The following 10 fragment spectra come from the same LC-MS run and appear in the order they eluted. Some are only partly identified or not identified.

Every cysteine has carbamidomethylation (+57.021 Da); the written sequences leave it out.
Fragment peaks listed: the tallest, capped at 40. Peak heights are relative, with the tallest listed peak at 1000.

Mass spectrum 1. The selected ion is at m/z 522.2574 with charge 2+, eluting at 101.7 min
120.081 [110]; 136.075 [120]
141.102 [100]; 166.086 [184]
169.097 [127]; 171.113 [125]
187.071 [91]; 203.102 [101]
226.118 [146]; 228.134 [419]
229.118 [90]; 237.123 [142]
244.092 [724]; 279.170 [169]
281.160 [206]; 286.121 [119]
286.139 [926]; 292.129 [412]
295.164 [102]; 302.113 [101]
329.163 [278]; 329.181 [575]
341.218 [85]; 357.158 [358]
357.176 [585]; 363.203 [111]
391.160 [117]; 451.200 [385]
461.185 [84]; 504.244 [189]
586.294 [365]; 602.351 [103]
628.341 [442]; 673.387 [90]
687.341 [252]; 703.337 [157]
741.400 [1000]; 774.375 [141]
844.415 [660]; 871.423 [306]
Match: AGDITPDQAR
ID confidence: 0.50
Close rivals: n/a
Measured neutral mass: 1042.500 Da
Marked peaks: 244.092: b3, 357.176: b4, 329.181: a4, 586.294: y5, 687.341: y6

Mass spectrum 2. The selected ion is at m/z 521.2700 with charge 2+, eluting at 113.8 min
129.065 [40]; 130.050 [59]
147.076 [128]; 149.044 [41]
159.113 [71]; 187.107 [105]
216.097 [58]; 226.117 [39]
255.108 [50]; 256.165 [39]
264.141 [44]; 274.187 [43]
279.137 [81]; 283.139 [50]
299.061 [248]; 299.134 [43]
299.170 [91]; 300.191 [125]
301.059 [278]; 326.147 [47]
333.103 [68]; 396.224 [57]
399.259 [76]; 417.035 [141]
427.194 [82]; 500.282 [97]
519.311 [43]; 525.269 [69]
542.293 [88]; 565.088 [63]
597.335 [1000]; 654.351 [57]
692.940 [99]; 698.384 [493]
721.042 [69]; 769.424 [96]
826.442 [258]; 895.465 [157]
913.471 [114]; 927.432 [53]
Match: GASGATPPEVR
ID confidence: 0.99
Close rivals: n/a
Calculated mass: 1040.5251 Da
Precursor mass error: +0.4 ppm
Measured neutral mass: 1040.525 Da
Specificity: one end was not made by the enzyme
Order not fixed by the main ion series: G1-A2, P8-E9, V10-R11
Marked peaks: 597.335: y5, 698.384: y6, 826.442: y8, 895.465: y9-H2O, 913.471: y9, 500.282: y4, 769.424: y7, 299.170: y5^2, 427.194: b6-H2O, 216.097: b3, 255.108: b4-H2O, 326.147: b5-H2O, 274.187: y2, 129.065: b2

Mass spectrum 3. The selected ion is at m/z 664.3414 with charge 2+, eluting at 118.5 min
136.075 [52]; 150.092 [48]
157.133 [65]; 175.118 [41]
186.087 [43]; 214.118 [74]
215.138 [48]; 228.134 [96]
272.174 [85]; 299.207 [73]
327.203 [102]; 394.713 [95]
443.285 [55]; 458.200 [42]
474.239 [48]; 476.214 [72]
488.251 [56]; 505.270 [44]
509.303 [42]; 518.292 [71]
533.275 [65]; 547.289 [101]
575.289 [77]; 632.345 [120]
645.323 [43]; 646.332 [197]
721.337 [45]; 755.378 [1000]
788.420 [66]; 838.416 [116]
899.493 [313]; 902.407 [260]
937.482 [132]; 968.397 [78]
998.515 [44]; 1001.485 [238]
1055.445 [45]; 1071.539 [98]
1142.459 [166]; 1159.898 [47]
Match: VGAVVM[Oxidation]PGGGSQPR
ID confidence: 0.90
Close rivals: n/a
Calculated mass: 1326.6714 Da
Precursor mass error: -2.4 ppm
Protein: Aspartate--tRNA(Asp/Asn) ligase (aspS, A0A2X0VFB9)
Measured neutral mass: 1326.668 Da
Specificity: one end was not made by the enzyme
Order not fixed by the main ion series: V1-A3, P7-Q12
Marked peaks: 755.378: y8, 902.407: y9, 1001.485: y10, 937.482: y10-CH4SO, 632.345: parent-CH4SO^2, 838.416: y9-CH4SO, 327.203: b4, 228.134: b3, 272.174: y2, 299.207: a4, 509.303: b6-CH4SO, 175.118: y1

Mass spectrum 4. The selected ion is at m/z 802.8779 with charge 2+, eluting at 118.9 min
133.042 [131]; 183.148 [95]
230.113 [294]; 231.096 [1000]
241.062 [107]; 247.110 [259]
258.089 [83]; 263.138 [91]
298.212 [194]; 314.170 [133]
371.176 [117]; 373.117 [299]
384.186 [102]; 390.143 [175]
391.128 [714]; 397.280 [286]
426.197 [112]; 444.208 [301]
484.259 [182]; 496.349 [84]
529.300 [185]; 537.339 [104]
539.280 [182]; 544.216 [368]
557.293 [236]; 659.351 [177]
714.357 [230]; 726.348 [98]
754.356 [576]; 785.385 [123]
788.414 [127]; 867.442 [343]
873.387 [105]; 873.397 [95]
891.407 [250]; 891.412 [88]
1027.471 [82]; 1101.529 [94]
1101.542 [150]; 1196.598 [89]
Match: FTVPASQCPIICPD
ID confidence: 0.80
Close rivals: n/a
Measured neutral mass: 1603.741 Da
Marked peaks: 231.096: y2, 391.128: y3, 544.216: int. PASQC, 373.117: y3-H2O, 891.407: b8, 714.357: y6, 484.259: int. CPII, 1101.542: b10, 133.042: Imm-C(cam), 371.176: int. CPI, 384.186: int. PASQ, 873.397: b8-H2O, 1196.598: b11-H2O

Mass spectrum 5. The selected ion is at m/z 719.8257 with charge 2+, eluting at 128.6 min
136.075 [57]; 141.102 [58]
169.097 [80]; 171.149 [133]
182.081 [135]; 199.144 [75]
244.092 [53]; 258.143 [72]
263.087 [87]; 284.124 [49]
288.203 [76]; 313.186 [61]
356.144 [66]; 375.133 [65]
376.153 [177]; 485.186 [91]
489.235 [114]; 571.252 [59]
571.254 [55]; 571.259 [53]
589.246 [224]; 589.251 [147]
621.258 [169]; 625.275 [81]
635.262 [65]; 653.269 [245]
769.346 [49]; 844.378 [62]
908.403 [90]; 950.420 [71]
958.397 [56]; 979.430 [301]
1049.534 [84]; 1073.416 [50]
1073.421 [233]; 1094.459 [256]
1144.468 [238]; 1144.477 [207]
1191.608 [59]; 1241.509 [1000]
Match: M[Oxidation]IDLPEEEGGGLY
ID confidence: 0.80
Close rivals: n/a
Measured neutral mass: 1437.637 Da
Marked peaks: 1144.477: b11, 376.153: b3, 182.081: y1, 489.235: b4, 950.420: y9, 844.378: b7, 136.075: Imm-Y

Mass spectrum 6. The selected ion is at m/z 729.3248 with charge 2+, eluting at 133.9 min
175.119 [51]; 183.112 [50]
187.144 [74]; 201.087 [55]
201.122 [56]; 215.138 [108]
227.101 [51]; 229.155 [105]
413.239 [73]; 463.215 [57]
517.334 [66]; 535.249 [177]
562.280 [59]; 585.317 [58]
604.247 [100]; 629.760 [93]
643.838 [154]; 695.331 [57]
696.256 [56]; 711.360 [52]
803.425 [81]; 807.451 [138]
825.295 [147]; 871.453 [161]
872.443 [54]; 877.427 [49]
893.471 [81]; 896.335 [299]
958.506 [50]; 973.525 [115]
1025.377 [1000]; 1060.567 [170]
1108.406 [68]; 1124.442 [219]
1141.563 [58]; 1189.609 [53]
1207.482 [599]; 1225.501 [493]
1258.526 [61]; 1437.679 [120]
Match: GGEHEGEEAEVTIT
ID confidence: 0.65
Close rivals: GGEHEGEEAEVTLT (confidence 0.25)
The I/L forms fit the peaks equally well.
Measured neutral mass: 1456.635 Da
Marked peaks, assuming the first: 1025.377: b10, 1207.482: b12-H2O, 1225.501: b12, 896.335: b9, 1124.442: b11, 825.295: b8, 215.138: y2-H2O, 604.247: b12-H2O^2, 201.122: int. VT, 696.256: b7, 201.087: int. EA, 183.112: int. VT-H2O

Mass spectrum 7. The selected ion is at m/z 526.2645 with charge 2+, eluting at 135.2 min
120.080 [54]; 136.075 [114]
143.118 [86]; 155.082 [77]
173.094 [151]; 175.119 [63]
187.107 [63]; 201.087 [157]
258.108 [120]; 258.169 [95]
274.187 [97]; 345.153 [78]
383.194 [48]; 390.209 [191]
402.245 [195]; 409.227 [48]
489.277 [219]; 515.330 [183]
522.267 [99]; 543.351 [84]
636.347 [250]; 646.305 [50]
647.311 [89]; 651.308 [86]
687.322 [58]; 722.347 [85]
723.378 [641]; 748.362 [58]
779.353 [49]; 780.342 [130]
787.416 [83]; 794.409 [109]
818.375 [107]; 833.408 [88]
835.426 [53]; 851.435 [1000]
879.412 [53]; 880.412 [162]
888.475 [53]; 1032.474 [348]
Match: AEGASFVGTGR
ID confidence: 0.99
Close rivals: n/a
Calculated mass: 1050.5094 Da
Precursor mass error: +4.8 ppm
Measured neutral mass: 1050.514 Da
Specificity: one end was not made by the enzyme
Order not fixed by the main ion series: A1-E2, G8-G10
Marked peaks: 851.435: y9, 723.378: y7, 636.347: y6, 489.277: y5, 390.209: y4, 201.087: b2, 173.094: a2, 258.108: b3, 794.409: y8, 175.119: y1, 120.080: Imm-F

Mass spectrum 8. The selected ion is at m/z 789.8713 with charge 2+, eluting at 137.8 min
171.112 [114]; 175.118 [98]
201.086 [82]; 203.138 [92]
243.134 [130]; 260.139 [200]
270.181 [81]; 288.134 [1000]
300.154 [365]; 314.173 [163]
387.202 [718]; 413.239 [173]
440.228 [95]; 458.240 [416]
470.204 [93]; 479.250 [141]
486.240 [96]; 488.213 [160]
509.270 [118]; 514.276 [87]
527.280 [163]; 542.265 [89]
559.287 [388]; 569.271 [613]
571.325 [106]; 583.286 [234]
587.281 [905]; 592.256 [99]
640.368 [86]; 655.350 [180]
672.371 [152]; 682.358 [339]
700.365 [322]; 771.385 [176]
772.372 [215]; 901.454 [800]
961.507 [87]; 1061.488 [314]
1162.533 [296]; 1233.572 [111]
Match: AICATCPVIEQCR with an M+1 precursor
ID confidence: 0.90
Close rivals: n/a
Calculated mass: 1576.7160 Da
Measured neutral mass: 1577.728 Da (M+1 peak)
Order not fixed by the main ion series: A1-C3, P7-I9, E10-C12
Marked peaks: 901.454: y7, 1061.488: y8, 1162.533: y9, 1233.572: y10, 592.256: y4, 175.118: y1

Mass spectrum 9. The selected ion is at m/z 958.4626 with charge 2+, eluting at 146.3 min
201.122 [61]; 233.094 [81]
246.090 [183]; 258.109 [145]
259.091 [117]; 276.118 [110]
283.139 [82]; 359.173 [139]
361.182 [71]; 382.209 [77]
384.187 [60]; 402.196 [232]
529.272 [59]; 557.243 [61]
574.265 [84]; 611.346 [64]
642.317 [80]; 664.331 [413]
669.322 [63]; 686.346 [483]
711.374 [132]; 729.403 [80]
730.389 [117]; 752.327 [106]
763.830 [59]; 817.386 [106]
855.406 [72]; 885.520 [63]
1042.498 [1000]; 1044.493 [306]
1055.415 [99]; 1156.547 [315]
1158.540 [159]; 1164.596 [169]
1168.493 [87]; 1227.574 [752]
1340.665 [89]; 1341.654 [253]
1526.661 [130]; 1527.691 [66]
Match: TMVNQIANPQMPEVGER with an M+2 precursor
ID confidence: 0.85
Close rivals: n/a
Calculated mass: 1912.9135 Da
Protein: Polyribonucleotide nucleotidyltransferase (pnp, A0A2X0VEI5)
Measured neutral mass: 1914.911 Da (M+2 peak)
Order not fixed by the main ion series: T1-M2, V3-Q5, P9-Q10, P12-V14, G15-R17
Marked peaks: 1042.498: y9, 1227.574: y11, 686.346: y6, 1156.547: y10, 817.386: y7, 1340.665: y12, 574.265: b5, 283.139: int. ANP, 233.094: b2, 855.406: b8-NH3, 361.182: y3, 669.322: y6-NH3, 557.243: b5-NH3

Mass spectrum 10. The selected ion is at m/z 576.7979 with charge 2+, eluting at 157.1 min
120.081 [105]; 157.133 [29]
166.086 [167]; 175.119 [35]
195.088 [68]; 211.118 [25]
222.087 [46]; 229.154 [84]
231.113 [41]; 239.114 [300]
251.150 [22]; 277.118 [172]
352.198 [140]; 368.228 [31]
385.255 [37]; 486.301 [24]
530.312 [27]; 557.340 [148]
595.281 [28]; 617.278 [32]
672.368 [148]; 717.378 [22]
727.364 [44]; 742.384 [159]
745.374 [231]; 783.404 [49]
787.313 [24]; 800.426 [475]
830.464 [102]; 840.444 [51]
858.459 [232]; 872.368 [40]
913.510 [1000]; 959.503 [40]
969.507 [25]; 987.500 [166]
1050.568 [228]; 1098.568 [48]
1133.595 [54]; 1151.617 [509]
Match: KISEETGIEF
ID confidence: 0.60
Close rivals: n/a
Measured neutral mass: 1151.581 Da
Marked peaks: 858.459: b8, 745.374: b7, 277.118: y2-H2O, 166.086: y1, 987.500: b9, 120.081: Imm-F, 830.464: a8, 840.444: b8-H2O, 727.364: b7-H2O, 959.503: a9, 969.507: b9-H2O, 717.378: a7

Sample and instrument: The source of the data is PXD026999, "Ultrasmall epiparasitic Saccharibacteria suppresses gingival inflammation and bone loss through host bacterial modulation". organism=Schaalia odontolytica. Conditions of this sample: material: cell wall; medium: brain heart infusion (BHI) broth; time: 24 h growth; extract: mutanolysin-released cell wall proteins. Proteins were subjected to digestion with trypsin. MS instrument: Orbitrap Fusion.